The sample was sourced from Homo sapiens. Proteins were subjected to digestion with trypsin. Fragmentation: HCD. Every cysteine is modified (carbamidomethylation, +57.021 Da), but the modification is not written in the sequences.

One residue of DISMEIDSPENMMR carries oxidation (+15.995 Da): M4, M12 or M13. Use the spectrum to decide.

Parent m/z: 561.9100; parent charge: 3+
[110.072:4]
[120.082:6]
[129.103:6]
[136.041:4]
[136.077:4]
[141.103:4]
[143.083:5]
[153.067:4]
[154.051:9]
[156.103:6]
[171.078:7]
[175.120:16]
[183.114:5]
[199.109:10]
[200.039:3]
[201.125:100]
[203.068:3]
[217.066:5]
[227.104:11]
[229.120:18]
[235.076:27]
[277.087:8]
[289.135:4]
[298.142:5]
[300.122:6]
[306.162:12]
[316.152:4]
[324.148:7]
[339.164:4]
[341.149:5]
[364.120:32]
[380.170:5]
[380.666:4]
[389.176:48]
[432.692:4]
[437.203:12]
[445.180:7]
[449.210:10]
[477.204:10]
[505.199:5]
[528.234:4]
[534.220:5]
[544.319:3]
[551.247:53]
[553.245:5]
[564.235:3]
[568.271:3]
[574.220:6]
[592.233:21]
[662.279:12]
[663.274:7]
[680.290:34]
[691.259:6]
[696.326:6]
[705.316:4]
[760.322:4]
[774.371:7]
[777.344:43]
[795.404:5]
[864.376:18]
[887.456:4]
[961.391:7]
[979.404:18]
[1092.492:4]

The evidence from y6 2+ at 389.176, y4 at 551.247 and y6 at 777.344 fits M4 and not M12. ion(s): y6 2+ at 389.176, y4 at 551.247 and y6 at 777.344 | fits: M4 | does not fit: M13. M4 is the site: DISM(ox)EIDSPENMMR.

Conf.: 99%
Fragment ions: 175.120 -> y1 +R, 306.162 -> y2 +M, 437.203 -> y3 +M, 551.247 -> y4 +N, 680.290 -> y5 +E, 777.344 -> y6 +P, 389.176 -> y6 2+, 864.376 -> y7 +S, 432.692 -> y7 2+, 979.404 -> y8 +D, 1092.492 -> y9 +I, 229.120 -> b2 +DI, 316.152 -> b3 +S, 592.233 -> b5 +M(ox)E, 705.316 -> b6 +I, 289.135 -> y2-NH3, 534.220 -> y4-NH3, 662.279 -> y5-H2O, 760.322 -> y6-NH3, 380.170 -> y6-H2O 2+, 380.666 -> y6-NH3 2+, 961.391 -> y8-H2O, 298.142 -> b3-H2O, 445.180 -> b4-H2O, 528.234 -> b5-CH4SO, 574.220 -> b5-H2O, 201.125 -> a2, 564.235 -> a5, 199.109 -> int. PE-CO, 203.068 -> int. DS, 217.066 -> int. SM(ox)-H2O, 227.104 -> int. PE, 235.076 -> int. SM(ox), 277.087 -> int. M(ox)E, 300.122 -> int. DSP, 341.149 -> int. PEN, 364.120 -> int. SM(ox)E, 477.204 -> int. ISM(ox)E, 505.199 -> int. M(ox)EID